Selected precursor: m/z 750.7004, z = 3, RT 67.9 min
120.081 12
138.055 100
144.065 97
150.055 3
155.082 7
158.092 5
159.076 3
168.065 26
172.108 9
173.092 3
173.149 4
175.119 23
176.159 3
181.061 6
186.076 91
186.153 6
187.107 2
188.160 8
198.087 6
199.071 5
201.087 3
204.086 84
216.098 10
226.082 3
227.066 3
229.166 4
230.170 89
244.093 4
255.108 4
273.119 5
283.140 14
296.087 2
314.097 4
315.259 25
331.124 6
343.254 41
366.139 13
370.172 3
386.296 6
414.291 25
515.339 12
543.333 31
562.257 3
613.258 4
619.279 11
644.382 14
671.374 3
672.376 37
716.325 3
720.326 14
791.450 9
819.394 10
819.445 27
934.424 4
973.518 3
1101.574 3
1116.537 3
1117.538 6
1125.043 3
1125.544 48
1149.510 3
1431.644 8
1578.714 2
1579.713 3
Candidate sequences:
- [TMT6plex]-LAEEFPGQSQDVTGGSQDR	0.99
Matched intensity: 50% | Bonds covered: 13 of 18 | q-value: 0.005
Ion assignments: 175.119: y1, 562.257: y5, 619.279: y6, 720.326: y7, 819.394: y8, 934.424: y9, 1149.510: y11, 1431.644: y14, 716.325: y14²⁺, 1578.714: y15, 343.254: b1, 414.291: b2, 543.333: b3, 672.376: b4, 819.445: b5, 973.518: b7, 1101.574: b8, 158.092: y1-NH3, 273.119: y2-NH3, 315.259: a1, 386.296: a2, 515.339: a3, 644.382: a4, 791.450: a5, 1125.544: p²⁺, 198.087: int(TGG-H2O), 216.098: int(TGG), 283.140: int(PGQ), 331.124: int(SQD), 370.172: int(PGQS), 613.258: int(PGQSQD), 120.081: immonium F, 230.170: tag ion, 1579.713: y15 M+1

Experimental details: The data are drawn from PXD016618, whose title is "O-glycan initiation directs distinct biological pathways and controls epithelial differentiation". The specimen is from Homo sapiens. Recorded for this sample: run type: fraction series; strain: HaCaT; material: keratinocyte cell line; extract: Jacalin lectin enriched desialylated O-glycopeptides; method: TMT10plex, Orbitrap Fusion, HCD/ETD; mixed conditions: wild type, GALNT1 knockout, GALNT2 knockout, GALNT3 knockout (three clones each); fraction: high pH fraction 2. Enzyme used for proteolysis: trypsin.